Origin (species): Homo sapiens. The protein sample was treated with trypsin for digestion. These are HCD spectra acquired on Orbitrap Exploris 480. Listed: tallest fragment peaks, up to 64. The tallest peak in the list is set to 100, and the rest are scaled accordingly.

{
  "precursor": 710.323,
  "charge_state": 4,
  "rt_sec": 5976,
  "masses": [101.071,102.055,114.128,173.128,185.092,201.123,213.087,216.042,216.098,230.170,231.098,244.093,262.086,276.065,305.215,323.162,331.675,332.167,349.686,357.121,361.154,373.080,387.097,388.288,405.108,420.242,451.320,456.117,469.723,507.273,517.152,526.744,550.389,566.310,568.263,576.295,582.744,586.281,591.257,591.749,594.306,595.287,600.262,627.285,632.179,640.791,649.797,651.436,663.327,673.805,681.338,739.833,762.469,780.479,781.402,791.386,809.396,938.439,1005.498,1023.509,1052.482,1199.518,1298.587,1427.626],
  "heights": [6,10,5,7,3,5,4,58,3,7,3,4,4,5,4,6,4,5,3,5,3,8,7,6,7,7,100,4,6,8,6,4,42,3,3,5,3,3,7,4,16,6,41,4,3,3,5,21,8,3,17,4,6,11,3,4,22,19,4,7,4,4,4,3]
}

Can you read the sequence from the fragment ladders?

Given a precursor m/z of 710.323 and a charge of 4+, the neutral mass equals 2837.263 Da.

y series | from C-terminus | start H2O + H+ (19.018):
y1 451.320: +432.302 = K(+304.21)
y2 550.389: +99.069 = V
y3 651.436: +101.047 = T
y4 780.479: +129.043 = E
y5 1023.509: +243.030 = Y(+79.97)
From the last y ion to the whole peptide (MH+): 1814.76 = an open gap

b ions: N-terminus first, starting mass one proton (1.007):
b1 420.242: +419.235 = D with the terminal +304.21
b2 507.273: +87.031 = S
b3 594.306: +87.033 = S
b4 681.338: +87.032 = S
b5 809.396: +128.058 = Q
b6 938.439: +129.043 = E
b7 1052.482: +114.043 = N
b8 1199.518: +147.036 = M(+15.99)
b9 1298.587: +99.069 = V
b10 1427.626: +129.039 = E

Given the precursor mass, the b ion at 1427.626 and the y ion at 1023.509 break bonds that are 388.14 apart: an open gap

From these steps alone: [TMTpro]-DSSSQENM[Oxidation]VE[388.14]Y[Phospho]ETVK[TMTpro].

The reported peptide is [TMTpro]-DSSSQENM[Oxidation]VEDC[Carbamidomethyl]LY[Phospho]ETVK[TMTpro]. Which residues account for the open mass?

DC[Carbamidomethyl]L accounts for the 388.14 gap (calc. 388.142).
Peptide mass: 2837.263 Da (calculated).

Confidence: very high, 99%
Ions assigned: {"y1": 451.32, "y2": 550.39, "y3": 651.44, "y4": 780.48, "y5": 1023.51, "b1": 420.24, "b2": 507.27, "b3": 594.31, "b4": 681.34, "b5": 809.40, "b6": 938.44, "b7": 1052.48, "b8": 1199.52, "b9": 1298.59, "b10": 1427.63, "y4-H2O": 762.47, "y5-H2O": 1005.50, "b3-H2O": 576.30, "b4-H2O": 663.33, "b5-H2O": 791.39, "a3": 566.31, "a5": 781.40, "int(TV-CO)": 173.13, "int(TV)": 201.12, "int(ET-H2O)": 213.09, "int(SQ)": 216.10, "int(ET)": 231.10, "int(EN)": 244.09, "int(NM[Oxidation])": 262.09, "int(DC[Carbamidomethyl])": 276.07, "int(LY[Phospho])": 357.12, "int(NM[Oxidation]V)": 361.15, "int(Y[Phospho]E)": 373.08, "int(EDC[Carbamidomethyl]-H2O)": 387.10, "int(EDC[Carbamidomethyl])": 405.11, "int(C[Carbamidomethyl]LY[Phospho])": 517.15, "int(DC[Carbamidomethyl]LY[Phospho])": 632.18, "Imm-Q": 101.07, "Imm-E": 102.06, "Imm-Y(ph)": 216.04, "whole tag": 305.22}